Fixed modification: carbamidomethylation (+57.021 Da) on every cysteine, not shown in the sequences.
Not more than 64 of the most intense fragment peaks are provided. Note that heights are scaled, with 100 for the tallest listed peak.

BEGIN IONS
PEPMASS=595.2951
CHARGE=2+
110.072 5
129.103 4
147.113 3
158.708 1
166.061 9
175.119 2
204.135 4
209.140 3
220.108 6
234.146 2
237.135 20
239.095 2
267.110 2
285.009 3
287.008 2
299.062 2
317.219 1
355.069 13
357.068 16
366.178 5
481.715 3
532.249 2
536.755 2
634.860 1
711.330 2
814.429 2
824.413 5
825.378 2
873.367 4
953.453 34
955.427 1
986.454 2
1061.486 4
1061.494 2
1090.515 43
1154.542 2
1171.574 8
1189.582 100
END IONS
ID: VHELNEEIGK with a sodium ion in place of a proton (+21.982 Da) (unlocalised)
Probability: 0.90
Next best: none
Observed mass: 1188.576 Da
Ion assignments: 110.072 (Imm-H); 129.103 (y1-H2O); 147.113 (y1); 204.135 (y2); 209.140 (a2); 237.135 (b2); 267.110 (int HE); 317.219 (y3); 366.178 (b3); 536.755 (y9-H2O(2+)); 711.330 (y6); 824.413 (y7); 873.367 (b7); 953.453 (y8); 986.454 (b8); 1090.515 (y9); 1189.582 (parent)

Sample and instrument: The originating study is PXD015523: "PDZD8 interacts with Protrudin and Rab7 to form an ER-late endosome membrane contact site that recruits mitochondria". Sample origin: Homo sapiens. The digesting enzyme was trypsin. Data were collected on Q Exactive Plus. Processing: isotope clusters collapsed and converted to charge 1; other peaks left as measured.